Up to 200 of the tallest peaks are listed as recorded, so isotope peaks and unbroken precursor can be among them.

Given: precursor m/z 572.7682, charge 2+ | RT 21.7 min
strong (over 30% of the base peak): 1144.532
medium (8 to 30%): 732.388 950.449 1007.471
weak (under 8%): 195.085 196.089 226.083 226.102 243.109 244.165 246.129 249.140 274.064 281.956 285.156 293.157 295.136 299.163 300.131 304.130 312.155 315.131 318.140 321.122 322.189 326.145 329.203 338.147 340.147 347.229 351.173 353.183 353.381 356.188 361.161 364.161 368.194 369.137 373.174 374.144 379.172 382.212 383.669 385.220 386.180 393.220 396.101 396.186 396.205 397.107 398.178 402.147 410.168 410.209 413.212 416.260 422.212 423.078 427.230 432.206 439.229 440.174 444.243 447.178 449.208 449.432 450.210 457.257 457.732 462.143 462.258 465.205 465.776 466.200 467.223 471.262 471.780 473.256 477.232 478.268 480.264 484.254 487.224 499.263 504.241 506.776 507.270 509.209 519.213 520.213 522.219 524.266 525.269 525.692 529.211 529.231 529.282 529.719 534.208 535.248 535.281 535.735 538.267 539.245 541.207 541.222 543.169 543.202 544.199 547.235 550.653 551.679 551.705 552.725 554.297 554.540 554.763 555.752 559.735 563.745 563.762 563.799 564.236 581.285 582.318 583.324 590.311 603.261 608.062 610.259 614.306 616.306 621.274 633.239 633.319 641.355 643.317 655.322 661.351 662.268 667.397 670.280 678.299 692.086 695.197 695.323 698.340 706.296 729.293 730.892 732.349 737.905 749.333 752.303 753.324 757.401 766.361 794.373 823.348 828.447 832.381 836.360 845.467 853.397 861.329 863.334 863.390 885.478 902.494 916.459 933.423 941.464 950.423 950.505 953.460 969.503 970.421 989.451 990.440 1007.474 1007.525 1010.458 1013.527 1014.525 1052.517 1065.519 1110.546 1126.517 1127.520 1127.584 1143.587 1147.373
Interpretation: HGPSANGMAFR (almost certain)
Formula: C48H73N17O14S | Calculated monoisotopic mass: 1143.5244 Da | Share of listed intensity explained: 60% | Species: Caulobacter vibrioides | Cleavage: one end was not made by the enzyme | Order not shown by the fragments: none
Assigned peaks: 1144.532 is prec, 950.449 is y_9, 1007.471 is y_10, 581.285 is y_5, 853.397 is y_8, 563.762 is prec-H2O^2, 766.361 is y_7, 504.241 is y_10^2, 695.323 is y_6, 989.451 is y_10-H2O, 823.348 is b_9, 393.220 is y_3, 970.421 is b_10, 990.440 is y_10-NH3, 603.261 is b_7-H2O, 678.299 is y_6-NH3, 243.109 is int ANG, 195.085 is b_2, 749.333 is y_7-NH3, 933.423 is y_9-NH3, 524.266 is y_4, 322.189 is y_2, 379.172 is b_4, 361.161 is b_4-H2O, 752.303 is b_8, 836.360 is y_8-NH3, 467.223 is y_9-NH3^2, 621.274 is b_7

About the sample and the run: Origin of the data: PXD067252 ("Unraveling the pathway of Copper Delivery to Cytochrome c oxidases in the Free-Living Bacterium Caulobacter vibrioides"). Material from Caulobacter vibrioides NA1000 was analysed. Recorded for this sample: strain: NA1000; material: whole cells. Protease for the digest: trypsin. Measurements were performed with timsTOF Pro as the instrument.